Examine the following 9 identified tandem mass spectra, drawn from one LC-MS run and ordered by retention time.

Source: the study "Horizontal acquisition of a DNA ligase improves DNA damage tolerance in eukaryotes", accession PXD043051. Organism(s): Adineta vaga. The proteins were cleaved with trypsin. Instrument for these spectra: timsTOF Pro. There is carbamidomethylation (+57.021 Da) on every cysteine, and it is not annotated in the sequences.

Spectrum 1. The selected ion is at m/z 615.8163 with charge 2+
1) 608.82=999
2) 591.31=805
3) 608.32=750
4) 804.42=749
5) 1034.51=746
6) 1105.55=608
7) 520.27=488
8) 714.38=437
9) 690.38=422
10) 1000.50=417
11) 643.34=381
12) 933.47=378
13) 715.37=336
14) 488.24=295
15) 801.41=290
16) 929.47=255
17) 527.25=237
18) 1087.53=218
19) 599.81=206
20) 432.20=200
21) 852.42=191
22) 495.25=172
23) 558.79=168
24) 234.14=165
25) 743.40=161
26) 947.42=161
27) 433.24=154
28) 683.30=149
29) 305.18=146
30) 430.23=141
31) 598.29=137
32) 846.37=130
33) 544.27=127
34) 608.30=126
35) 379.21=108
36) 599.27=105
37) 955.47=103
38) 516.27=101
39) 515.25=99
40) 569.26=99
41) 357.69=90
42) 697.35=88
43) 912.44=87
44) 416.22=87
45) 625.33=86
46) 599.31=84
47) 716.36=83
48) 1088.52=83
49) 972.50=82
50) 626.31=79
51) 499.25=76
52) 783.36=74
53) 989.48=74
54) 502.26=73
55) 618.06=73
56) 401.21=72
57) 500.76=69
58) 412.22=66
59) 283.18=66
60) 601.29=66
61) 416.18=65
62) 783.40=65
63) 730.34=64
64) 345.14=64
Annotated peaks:
y4 488.24
y6 +VQ 715.37
y7 +H 852.42
y8 +H 989.48
y8^2 495.25
b3 +LQH 379.21
b4 +H 516.27
b6 +VQ 743.40
b8 +PD 955.47
y5-18 598.29
y5-17 599.27
y6-18 697.35
b7-17^2 412.22
Peptide: LQHHVQPDEK
Est. probability: 90%
Formula: C53H83N17O17

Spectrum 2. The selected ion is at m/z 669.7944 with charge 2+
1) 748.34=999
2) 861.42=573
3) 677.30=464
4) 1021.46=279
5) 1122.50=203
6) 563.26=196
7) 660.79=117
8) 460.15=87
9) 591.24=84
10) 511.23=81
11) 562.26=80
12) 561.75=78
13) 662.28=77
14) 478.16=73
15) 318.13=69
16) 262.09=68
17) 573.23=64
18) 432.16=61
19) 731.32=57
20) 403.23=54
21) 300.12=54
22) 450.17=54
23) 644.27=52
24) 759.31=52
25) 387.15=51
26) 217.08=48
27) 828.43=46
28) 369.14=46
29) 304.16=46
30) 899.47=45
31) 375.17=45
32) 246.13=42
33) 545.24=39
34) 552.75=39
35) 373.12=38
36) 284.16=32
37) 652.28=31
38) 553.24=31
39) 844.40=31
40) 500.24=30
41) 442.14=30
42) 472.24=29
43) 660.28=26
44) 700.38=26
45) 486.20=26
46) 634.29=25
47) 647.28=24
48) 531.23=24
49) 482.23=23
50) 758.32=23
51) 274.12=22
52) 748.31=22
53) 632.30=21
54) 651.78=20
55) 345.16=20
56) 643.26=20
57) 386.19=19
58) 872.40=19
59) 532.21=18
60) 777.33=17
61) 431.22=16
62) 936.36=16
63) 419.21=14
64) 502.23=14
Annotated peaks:
y2 +ER 304.16
y3 +V 403.23
y4 +C 563.26
y5 +N 677.30
y6 +A 748.34
y7 +L 861.42
y7^2 431.22
y8 +C 1021.46
y8^2 511.23
y9 +T 1122.50
y9^2 561.75
b2 +SE 217.08
b3 +T 318.13
b4 +C 478.16
b5 +L 591.24
b6 +A 662.28
b8 +NC 936.36
y5-17 660.28
y6-17 731.32
y7-17 844.40
y8-18^2 502.23
y9-18^2 552.75
y9-17^2 553.24
b3-18 300.12
b4-18 460.15
b5-18 573.23
b6-18 644.27
b7-18 758.32
a4 450.17
a6 634.29
parent-18^2 660.79
internal CL-28 246.13
internal TC 262.09
internal CL 274.12
internal CLA 345.16
internal TCL 375.17
y9^2 isotope 562.26
Peptide: SETCLANCVER
Est. probability: 99%
Formula: C51H87N17O21S2

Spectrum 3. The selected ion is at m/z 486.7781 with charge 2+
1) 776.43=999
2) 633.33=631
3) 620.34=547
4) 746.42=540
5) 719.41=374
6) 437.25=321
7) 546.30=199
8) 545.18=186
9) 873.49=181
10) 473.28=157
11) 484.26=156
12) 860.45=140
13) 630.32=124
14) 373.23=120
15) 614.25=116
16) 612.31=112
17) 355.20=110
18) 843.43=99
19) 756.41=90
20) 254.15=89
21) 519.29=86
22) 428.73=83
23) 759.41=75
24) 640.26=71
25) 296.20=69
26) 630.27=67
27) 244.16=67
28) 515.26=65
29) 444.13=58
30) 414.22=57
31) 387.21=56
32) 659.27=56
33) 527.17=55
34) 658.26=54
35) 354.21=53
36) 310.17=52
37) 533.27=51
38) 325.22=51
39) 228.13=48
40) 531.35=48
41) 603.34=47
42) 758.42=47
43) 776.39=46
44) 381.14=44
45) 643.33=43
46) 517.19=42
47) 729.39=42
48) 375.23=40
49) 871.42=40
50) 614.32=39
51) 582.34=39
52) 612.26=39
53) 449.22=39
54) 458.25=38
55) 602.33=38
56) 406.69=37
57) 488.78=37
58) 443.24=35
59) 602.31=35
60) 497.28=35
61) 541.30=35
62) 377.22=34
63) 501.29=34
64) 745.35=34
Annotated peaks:
y2 +PK 244.16
y4 +TQ 473.28
y5 +F 620.34
y6 +V 719.41
y7 +G 776.43
y8 +P 873.49
y8^2 437.25
b3 +VPG 254.15
b7 729.39
y3-18 354.21
y3-17 355.20
y4-18^2 228.13
y5-18 602.33
y7-18 758.42
y7-17 759.41
y8-17^2 428.73
internal PGVFTQ 630.32
Peptide: VPGVFTQPK
Est. probability: 99%
Formula: C46H73N11O12

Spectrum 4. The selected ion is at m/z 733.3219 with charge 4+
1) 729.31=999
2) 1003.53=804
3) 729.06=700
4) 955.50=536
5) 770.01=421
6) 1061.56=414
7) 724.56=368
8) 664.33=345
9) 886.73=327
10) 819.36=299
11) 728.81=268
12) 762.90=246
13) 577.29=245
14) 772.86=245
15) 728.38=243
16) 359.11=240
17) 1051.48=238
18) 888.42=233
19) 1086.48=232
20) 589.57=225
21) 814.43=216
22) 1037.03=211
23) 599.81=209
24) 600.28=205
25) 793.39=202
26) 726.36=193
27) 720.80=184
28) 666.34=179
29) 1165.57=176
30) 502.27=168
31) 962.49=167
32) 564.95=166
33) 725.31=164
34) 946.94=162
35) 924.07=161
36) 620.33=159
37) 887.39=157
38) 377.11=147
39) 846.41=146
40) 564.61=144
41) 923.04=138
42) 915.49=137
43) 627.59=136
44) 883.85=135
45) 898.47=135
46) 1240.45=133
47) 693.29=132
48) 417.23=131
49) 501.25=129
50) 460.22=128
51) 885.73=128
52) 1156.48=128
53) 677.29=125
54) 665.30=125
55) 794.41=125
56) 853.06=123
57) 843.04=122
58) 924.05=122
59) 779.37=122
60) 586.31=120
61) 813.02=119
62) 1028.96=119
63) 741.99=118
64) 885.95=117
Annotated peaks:
y5 577.29
y6 +S 664.33
y8 +SH 888.42
y9 +Y 1051.48
y16^2 946.94
y19^3 +HDY 770.01
y22^3 +TVF 885.73
y23^3 +D 924.07
b3 +CDT 377.11
b10 1240.45
b14^2 883.85
b14^3 589.57
b3-18 359.11
parent-18^4 728.81
parent-17^4 729.06
internal HIYS 501.25
parent-17^4 isotope 729.31
Peptide: CDTVFHDYSDFQNHIYSHSSQTNK
Est. probability: 90%
Formula: C126H176N36O44S

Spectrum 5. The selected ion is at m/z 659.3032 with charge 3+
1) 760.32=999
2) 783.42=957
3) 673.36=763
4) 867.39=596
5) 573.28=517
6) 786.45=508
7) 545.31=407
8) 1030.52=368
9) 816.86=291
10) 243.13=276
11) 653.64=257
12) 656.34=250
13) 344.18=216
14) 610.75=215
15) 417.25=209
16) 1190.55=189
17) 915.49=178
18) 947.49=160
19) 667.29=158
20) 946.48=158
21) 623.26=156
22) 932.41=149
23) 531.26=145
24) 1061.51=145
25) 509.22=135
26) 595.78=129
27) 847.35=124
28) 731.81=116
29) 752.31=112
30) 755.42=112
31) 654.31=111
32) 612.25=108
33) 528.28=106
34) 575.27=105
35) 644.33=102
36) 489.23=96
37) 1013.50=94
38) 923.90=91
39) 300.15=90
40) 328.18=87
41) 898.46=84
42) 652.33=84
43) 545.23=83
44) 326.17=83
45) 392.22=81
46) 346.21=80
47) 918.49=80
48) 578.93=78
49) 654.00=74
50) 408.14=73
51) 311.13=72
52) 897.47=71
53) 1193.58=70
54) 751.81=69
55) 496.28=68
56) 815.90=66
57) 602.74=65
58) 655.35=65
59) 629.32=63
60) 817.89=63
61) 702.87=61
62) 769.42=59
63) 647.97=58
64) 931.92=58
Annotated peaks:
y4 509.22
y5 +N 623.26
y6 +H 760.32
y7 +S 847.35
y9^2 +NQ 545.23
y10^2 +M 610.75
y11^2 +L 667.29
y12^2 +E 731.81
y14^2 +LG 816.86
y15^2 +T 867.39
y16^2 +E 931.92
b2 +LE 243.13
b3 +T 344.18
y13-17^2 751.81
b3-18 326.17
b5-18 496.28
parent-17^3 653.64
y13-17^2 isotope 752.31
Peptide: LETLGELMNQSHNSCSR
Est. probability: 99%
Formula: C78H130N26O30S2

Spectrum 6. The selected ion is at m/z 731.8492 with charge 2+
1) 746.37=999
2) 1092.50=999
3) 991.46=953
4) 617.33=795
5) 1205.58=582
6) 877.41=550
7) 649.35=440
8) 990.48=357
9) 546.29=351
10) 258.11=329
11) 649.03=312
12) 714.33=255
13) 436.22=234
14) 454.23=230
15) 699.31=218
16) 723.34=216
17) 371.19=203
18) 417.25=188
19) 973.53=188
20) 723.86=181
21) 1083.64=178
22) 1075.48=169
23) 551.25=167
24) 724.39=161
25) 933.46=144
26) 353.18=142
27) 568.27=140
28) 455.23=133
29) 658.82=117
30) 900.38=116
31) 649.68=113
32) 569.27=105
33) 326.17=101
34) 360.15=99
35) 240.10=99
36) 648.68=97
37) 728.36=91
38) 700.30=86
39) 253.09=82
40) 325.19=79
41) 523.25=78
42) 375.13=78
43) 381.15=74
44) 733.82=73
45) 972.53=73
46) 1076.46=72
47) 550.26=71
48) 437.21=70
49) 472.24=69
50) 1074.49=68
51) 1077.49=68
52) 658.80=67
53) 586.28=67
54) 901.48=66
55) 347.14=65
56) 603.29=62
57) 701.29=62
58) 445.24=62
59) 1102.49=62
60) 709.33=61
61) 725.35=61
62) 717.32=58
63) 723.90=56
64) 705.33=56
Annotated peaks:
y3 +LER 417.25
y4 +E 546.29
y5 +A 617.33
y6 +E 746.37
y7 +M 877.41
y8 +N 991.46
y9 +T 1092.50
y10 +I 1205.58
y10^2 603.29
b2 +EQ 258.11
b3 +I 371.19
b4 +T 472.24
b5 +N 586.28
b6 +M 717.32
y6-18 728.36
y9-18 1074.49
y9-17 1075.48
y11-17^2 658.82
b2-18 240.10
b3-18 353.18
b4-18 454.23
b5-18 568.27
b5-17 569.27
b6-18 699.31
b6-17 700.30
b8-17 900.38
parent-17^2 723.34
internal TNM 347.14
internal NME 375.13
Peptide: EQITNMEAELER
Est. probability: 99%
Formula: C59H99N17O24S

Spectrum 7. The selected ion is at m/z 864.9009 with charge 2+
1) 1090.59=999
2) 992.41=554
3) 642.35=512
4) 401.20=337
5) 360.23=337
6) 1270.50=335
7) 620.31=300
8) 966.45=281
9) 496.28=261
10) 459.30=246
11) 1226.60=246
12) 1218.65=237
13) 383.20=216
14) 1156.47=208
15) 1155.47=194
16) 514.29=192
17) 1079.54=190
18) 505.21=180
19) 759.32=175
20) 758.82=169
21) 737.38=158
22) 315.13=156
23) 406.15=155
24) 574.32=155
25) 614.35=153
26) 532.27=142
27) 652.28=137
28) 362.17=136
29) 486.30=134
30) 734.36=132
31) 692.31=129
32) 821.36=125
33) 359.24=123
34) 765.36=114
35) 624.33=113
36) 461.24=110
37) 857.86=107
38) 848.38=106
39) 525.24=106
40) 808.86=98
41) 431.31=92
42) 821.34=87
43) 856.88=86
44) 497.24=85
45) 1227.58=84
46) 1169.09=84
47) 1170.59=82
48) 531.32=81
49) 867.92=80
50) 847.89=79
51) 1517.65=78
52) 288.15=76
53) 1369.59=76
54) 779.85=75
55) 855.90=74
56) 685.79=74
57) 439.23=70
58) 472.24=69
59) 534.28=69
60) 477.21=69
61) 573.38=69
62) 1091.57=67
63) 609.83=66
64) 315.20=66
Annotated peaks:
y4 532.27
y5 +C 692.31
y6 +E 821.34
y8 +GN 992.41
y9 +Y 1155.47
y10 +D 1270.50
y11 +V 1369.59
y12^2 +F 758.82
b3 +IVF 360.23
b4 +V 459.30
b5 +D 574.32
b6 +Y 737.38
parent-18^2 855.90
internal FVD 362.17
internal FVDY 525.24
y12^2 isotope 759.32
y9 isotope 1156.47
Peptide: IVFVDYGNECDIER
Est. probability: 99%
Formula: C75H113N19O26S

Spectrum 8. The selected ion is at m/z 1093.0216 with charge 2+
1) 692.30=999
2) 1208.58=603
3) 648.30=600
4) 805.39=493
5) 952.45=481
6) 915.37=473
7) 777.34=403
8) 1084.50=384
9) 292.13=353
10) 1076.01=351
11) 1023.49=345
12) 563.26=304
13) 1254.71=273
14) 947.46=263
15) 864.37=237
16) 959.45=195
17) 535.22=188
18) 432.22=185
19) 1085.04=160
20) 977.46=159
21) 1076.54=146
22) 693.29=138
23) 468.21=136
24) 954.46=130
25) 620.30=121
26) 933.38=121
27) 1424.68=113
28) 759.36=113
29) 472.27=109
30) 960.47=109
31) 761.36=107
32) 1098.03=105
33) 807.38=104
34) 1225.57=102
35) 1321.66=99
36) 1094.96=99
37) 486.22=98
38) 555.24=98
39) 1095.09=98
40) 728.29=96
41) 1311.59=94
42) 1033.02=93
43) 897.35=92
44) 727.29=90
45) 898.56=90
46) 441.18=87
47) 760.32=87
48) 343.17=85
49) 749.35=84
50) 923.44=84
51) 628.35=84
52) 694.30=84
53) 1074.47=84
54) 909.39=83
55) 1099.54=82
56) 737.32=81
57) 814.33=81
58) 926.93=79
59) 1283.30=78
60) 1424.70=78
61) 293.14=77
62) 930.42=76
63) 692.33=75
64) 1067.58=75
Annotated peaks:
y3 +EQR 432.22
y4 +M 563.26
y5 +E 692.30
y6 +I 805.39
y7 +F 952.45
y8 +A 1023.49
y10 +NA 1208.58
y11 +I 1321.66
y16^2 947.46
b2 +YQ 292.13
b4 +QD 535.22
b5 +I 648.30
b6 +E 777.34
b7 +S 864.37
b8 +I 977.46
b6-17 760.32
b8-18 959.45
b9-17 1074.47
a5 620.30
a6 749.35
parent-17^2 1084.50
internal QDIE 486.22
Peptide: YQQDIESINAAFIEMEQR
Est. probability: 99%
Formula: C94H145N25O33S

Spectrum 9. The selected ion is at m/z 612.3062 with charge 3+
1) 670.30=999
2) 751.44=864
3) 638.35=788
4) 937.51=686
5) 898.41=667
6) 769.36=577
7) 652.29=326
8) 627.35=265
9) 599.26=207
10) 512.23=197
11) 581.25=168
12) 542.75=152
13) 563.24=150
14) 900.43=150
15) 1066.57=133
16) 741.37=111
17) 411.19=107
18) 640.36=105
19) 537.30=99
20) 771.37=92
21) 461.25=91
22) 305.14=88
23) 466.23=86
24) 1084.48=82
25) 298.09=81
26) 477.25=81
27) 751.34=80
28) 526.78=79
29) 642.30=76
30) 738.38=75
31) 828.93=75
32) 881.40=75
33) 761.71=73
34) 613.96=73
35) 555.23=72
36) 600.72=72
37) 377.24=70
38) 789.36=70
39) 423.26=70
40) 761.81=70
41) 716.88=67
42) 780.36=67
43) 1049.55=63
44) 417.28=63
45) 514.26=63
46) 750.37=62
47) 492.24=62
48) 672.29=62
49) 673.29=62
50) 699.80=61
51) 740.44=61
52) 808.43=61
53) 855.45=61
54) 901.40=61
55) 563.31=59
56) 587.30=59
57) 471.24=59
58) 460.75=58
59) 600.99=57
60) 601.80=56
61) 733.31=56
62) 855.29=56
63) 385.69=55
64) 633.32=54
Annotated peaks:
y3 +YIK 423.26
y4 +N 537.30
y5 +T 638.35
y6 +L 751.44
y7 +W 937.51
b2 +CH 298.09
b4 +LT 512.23
b5 +S 599.26
b6 +A 670.30
b7 +V 769.36
b8 +E 898.41
b9 +W 1084.48
b5-18 581.25
b6-18 652.29
a6 642.30
Peptide: CHLTSAVEWLTNYIK
Est. probability: 90%
Formula: C83H127N21O24S